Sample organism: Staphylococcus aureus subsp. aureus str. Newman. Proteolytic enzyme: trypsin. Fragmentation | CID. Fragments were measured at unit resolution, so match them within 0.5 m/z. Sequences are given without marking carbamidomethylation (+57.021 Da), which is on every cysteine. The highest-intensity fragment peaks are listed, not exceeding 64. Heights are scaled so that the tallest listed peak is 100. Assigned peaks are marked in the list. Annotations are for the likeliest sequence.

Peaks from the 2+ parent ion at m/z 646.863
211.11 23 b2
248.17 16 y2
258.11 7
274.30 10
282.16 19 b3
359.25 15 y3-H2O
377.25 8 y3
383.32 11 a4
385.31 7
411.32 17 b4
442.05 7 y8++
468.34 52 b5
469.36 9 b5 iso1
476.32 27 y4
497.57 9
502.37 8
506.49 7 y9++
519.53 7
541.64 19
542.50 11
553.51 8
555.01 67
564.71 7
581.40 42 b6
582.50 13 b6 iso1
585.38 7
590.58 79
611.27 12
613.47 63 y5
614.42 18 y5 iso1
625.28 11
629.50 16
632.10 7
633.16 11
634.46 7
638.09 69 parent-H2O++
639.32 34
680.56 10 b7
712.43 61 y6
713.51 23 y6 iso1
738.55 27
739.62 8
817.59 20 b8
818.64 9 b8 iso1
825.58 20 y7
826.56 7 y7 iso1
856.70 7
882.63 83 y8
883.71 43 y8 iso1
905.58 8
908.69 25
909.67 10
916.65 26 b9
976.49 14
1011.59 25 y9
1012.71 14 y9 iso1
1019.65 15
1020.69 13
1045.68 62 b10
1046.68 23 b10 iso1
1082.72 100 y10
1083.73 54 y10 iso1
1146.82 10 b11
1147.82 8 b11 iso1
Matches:
  [Delta:H(2)C(2)]-IAAEGLVHVETK, moderate, 75%
Observed mass: 1291.711 Da